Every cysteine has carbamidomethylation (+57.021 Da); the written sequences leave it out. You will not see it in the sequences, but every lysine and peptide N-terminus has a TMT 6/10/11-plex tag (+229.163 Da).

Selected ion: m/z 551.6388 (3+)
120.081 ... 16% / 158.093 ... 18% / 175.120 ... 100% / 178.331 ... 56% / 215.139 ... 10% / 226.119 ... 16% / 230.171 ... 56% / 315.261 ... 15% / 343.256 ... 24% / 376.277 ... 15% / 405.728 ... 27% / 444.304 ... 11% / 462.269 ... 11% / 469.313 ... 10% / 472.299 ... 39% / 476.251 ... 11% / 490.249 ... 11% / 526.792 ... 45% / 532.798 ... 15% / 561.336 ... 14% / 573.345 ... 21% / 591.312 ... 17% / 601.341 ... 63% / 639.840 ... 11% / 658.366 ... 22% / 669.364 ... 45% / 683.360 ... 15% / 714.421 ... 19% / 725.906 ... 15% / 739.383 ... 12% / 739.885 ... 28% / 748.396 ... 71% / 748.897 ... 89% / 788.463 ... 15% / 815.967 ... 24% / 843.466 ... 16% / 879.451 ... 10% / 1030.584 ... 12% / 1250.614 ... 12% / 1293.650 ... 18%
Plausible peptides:
1. LEELENLVSSLR + a sodium ion in place of a proton (+21.982 Da) (site open), probability 90%
From protein: Tenascin (TNC, P24821)
Residues: 126-137
What each peak is:
120.081 ... 16% unassigned / 158.093 ... 18% y1-NH3 / 175.120 ... 100% y1 / 178.331 ... 56% unassigned / 215.139 ... 10% unassigned / 226.119 ... 16% unassigned / 230.171 ... 56% tag ion / 315.261 ... 15% a1 / 343.256 ... 24% b1 / 376.277 ... 15% unassigned / 405.728 ... 27% unassigned / 444.304 ... 11% a2 / 462.269 ... 11% y4 / 469.313 ... 10% unassigned / 472.299 ... 39% b2 / 476.251 ... 11% unassigned / 490.249 ... 11% unassigned / 526.792 ... 45% y9²⁺ / 532.798 ... 15% unassigned / 561.336 ... 14% y5 / 573.345 ... 21% a3 / 591.312 ... 17% y10²⁺ / 601.341 ... 63% b3 / 639.840 ... 11% unassigned / 658.366 ... 22% unassigned / 669.364 ... 45% unassigned / 683.360 ... 15% unassigned / 714.421 ... 19% b4 / 725.906 ... 15% unassigned / 739.383 ... 12% unassigned / 739.885 ... 28% unassigned / 748.396 ... 71% unassigned / 748.897 ... 89% unassigned / 788.463 ... 15% y7 / 815.967 ... 24% unassigned / 843.466 ... 16% unassigned / 879.451 ... 10% unassigned / 1030.584 ... 12% unassigned / 1250.614 ... 12% unassigned / 1293.650 ... 18% y11-NH3

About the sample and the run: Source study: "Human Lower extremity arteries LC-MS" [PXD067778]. The analysed material came from Homo sapiens. Sample details: material: lower extremity artery. Peptides were produced with trypsin as the protease. Data were collected with HCD fragmentation on TripleTOF 5600.